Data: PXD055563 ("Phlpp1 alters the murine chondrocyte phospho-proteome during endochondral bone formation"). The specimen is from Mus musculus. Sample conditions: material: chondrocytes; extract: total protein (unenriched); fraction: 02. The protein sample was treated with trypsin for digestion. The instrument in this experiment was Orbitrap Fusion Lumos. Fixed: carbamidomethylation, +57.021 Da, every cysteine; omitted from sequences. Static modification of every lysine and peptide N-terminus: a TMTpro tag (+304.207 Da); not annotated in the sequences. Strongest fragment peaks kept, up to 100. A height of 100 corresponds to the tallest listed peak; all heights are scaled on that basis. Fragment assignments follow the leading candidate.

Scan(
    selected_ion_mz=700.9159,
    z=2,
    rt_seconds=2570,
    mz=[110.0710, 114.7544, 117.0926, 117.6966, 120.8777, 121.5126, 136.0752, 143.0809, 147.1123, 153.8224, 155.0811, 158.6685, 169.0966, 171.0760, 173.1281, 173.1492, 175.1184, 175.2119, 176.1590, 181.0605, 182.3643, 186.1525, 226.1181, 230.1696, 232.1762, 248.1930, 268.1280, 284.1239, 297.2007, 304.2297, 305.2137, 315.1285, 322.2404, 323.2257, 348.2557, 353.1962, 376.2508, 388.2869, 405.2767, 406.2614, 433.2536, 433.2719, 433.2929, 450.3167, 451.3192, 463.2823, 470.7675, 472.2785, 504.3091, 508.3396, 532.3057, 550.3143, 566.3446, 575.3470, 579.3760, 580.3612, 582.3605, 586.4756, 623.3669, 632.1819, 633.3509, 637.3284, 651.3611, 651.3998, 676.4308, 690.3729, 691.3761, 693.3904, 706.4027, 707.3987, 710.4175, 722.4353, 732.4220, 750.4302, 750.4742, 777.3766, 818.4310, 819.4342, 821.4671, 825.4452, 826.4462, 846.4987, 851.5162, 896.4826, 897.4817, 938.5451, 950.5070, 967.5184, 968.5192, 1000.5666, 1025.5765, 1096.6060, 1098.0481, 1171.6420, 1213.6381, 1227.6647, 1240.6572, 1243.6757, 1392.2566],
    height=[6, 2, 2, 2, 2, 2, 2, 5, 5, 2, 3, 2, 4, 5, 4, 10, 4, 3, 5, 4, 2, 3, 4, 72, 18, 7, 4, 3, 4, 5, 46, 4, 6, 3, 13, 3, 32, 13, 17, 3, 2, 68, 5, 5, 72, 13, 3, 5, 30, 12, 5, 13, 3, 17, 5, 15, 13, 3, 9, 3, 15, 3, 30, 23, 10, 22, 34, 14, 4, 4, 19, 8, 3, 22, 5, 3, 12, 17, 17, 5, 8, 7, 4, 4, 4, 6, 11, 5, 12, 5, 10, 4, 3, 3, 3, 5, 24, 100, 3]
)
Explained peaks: {"451.3192": "y1 +K", "580.3612": "y2 +E", "651.3998": "y3 +A", "851.5162": "y5 +TV", "938.5451": "y6 +S", "1025.5765": "y7 +S", "376.2508": "b1 +A", "463.2823": "b2 +S", "550.3143": "b3 +S", "651.3611": "b4 +T", "750.4302": "b5 +V", "821.4671": "b6 +A", "950.5070": "b7 +E", "532.3057": "b3-H2O", "633.3509": "b4-H2O", "732.4220": "b5-H2O", "348.2557": "a1", "623.3669": "a4", "722.4353": "a5", "305.2137": "cleaved tag"}
Candidate: ASSTVAEK
Reliability: confident
Elemental formula: C48[13C]14H107N11[15N]4O20 | Calculated mass: 1399.8168 Da | Precursor mass error: +0.3 ppm | Bonds covered: 7 of 7 | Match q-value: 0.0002 | Source protein: Kinesin-like protein KIF11 (Kif11, Q6P9P6) | Location: 659-666 | Observed mass: 1399.817 Da | Order taken from the database: none
Another precursor seems to contribute: QAADQMK, charge 2, m/z 700.40; its peaks: b2 504.3091, b3 575.3470, y2 582.3605, b4 690.3729, y3 710.4175, b5 818.4310, y4 825.4452, y5 896.4826, y6 967.5184